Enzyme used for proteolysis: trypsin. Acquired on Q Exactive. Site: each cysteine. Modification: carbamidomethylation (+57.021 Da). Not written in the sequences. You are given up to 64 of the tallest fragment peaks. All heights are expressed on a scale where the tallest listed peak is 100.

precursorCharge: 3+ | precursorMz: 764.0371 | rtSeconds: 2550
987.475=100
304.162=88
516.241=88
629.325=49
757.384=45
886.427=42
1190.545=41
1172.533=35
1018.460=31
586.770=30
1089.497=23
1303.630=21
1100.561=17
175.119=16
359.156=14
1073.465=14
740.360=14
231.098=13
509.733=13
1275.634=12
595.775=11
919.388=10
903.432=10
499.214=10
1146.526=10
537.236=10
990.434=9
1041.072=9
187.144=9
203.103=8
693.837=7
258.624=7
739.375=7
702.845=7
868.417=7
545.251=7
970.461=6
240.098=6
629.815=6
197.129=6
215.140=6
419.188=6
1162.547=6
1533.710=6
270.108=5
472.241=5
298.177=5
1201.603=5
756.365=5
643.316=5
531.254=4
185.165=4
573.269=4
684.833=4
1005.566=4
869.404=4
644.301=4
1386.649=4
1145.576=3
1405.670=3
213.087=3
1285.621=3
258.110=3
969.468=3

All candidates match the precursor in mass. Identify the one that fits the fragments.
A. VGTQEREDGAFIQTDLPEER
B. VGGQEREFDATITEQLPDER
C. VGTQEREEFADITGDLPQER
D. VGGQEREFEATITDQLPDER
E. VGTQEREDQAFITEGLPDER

B; VGGQEREFDATITEQLPDER. Matched b and y fragment ions: 7 for A, 22 for B, 4 for C, 11 for D and 6 for E.

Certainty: near certain, 99%
Explained peaks: y1 175.119, int(TI-CO) 187.144, int(TI-H2O) 197.129, int(TE-CO) 203.103, int(PD) 213.087, int(TI) 215.140, int(TE) 231.098, int(QE-H2O) 240.098, int(QE) 258.110, y4 2+ 258.624, y2 304.162, int(TEQ) 359.156, y3 419.188, int(ITEQ) 472.241, y4-NH3 499.214, b9 2+ 509.733, y4 516.241, b10 2+ 545.251, b11-H2O 2+ 586.770, b11 2+ 595.775, y5 629.325, b12-H2O 2+ 643.316, b13-H2O 2+ 693.837, b13 2+ 702.845, y6-H2O 739.375, y6-NH3 740.360, b7 756.365, y6 757.384, y7-H2O 868.417, y7-NH3 869.404, y7 886.427, b8 903.432, y8-H2O 969.468, y8 987.475, b9 1018.460, b10 1089.497, y9 1100.561, a11 1162.547, b11-H2O 1172.533, b11 1190.545, y10 1201.603, a12 1275.634, b12-H2O 1285.621, b12 1303.630, b14 1533.710